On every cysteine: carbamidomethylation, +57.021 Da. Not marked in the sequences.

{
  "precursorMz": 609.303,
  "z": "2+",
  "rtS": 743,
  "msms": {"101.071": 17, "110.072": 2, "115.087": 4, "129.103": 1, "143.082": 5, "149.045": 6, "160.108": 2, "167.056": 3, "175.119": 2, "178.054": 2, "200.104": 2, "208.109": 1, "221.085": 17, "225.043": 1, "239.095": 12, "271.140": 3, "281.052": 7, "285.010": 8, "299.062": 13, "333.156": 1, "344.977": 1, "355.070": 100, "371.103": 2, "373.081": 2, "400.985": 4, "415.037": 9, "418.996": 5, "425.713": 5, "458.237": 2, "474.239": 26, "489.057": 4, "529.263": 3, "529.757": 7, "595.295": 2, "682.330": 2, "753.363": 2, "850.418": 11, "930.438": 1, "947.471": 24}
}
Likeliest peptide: AAQPPASHGPER, 99%
PTMs: none
Molecular formula: C51H80N18O17
Calculated monoisotopic mass: 1216.5949 Da
Matched intensity: 37%
Cleavages seen: 8 of 11
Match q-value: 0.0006
From protein: BAG family molecular chaperone regulator 3 (BAG3, O95817)
Species: Homo sapiens
Observed mass: 1216.591 Da
Residues the ladder does not order: G9-E11
Peak assignments:
101.071 immonium Q
110.072 immonium H
115.087 a2
143.082 b2
175.119 y1
271.140 b3
333.156 y6-NH3++
425.713 y8++
458.237 y4
474.239 y9++
529.263 y10-H2O++
529.757 y10-NH3++
595.295 y5
682.330 y6
753.363 y7
850.418 y8
930.438 y9-NH3
947.471 y9

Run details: The specimen is from Homo sapiens. Sample details: strain: HEK293; material: cells; genotype: BAG3-FLAG + CaMKIIδ(D-S)-Myc overexpression; extract: anti-FLAG immunoprecipitate, BAG3 gel band, trypsin digest. Digestion was done with trypsin. The peptide ions were fragmented by HCD; the mass spectrometer was Q Exactive.